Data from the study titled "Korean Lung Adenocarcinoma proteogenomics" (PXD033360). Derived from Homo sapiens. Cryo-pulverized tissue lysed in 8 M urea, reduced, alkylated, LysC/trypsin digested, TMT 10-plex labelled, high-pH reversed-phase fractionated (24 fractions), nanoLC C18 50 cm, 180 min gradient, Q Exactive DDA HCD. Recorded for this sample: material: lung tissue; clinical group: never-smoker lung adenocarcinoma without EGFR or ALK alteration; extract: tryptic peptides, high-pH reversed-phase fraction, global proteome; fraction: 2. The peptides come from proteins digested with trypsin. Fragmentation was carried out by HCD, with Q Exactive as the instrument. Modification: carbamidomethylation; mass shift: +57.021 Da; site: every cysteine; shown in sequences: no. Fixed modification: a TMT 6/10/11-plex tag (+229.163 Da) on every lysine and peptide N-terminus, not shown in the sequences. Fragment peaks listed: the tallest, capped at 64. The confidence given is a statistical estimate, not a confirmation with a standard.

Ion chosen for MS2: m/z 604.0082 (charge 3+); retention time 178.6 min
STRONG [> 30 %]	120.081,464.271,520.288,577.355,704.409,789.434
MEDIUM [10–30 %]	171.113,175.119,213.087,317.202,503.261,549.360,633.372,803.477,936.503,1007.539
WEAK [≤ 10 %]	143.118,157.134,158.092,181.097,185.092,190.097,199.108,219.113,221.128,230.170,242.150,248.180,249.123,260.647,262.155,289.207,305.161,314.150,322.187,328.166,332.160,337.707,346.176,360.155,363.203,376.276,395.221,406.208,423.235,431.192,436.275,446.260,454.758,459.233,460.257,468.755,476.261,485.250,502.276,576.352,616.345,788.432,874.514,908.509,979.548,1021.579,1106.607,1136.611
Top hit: SFIPDFAVAIPTFR - secure
Calculated monoisotopic mass: 1809.0028 Da; Matched intensity: 92%; Cleavages seen: 13 of 13; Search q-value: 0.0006; Source protein: Collagen alpha-3(VI) chain (COL6A3, P12111); Location: 1179-1192; Measured neutral mass: 1809.003 Da; Cleavage: one end was not made by the enzyme
Labelled peaks: 789.434: b5 | 577.355: b3 | 120.081: F immonium | 520.288: y4 | 464.271: b2 | 704.409: y6 | 503.261: y4-NH3 | 213.087: internal PD | 803.477: y7 | 1007.539: b7 | 633.372: y5 | 936.503: b6 | 175.119: y1 | 549.360: a3 | 317.202: b1 | 171.113: internal AV | 305.161: y2-NH3 | 436.275: a2 | 874.514: y8 | 360.155: internal PDF | 230.170: whole tag | 423.235: y3 | 181.097: internal PT-H2O | 199.108: internal PT | 158.092: y1-NH3 | 322.187: y2 | 328.166: internal PTF-H2O | 502.276: y4-H2O | 221.128: internal TF-CO | 260.647: y4++ | 446.260: b2-H2O | 242.150: internal AVA | 185.092: internal PD-CO | 908.509: a6 | 406.208: y3-NH3 | 143.118: internal AV-CO | 249.123: internal TF | 979.548: a7 | 1021.579: y9 | 346.176: internal PTF | 289.207: a1 | 431.192: internal PDFA | 616.345: y5-NH3 | 219.113: internal FA | 1136.611: y10 | 1106.607: b8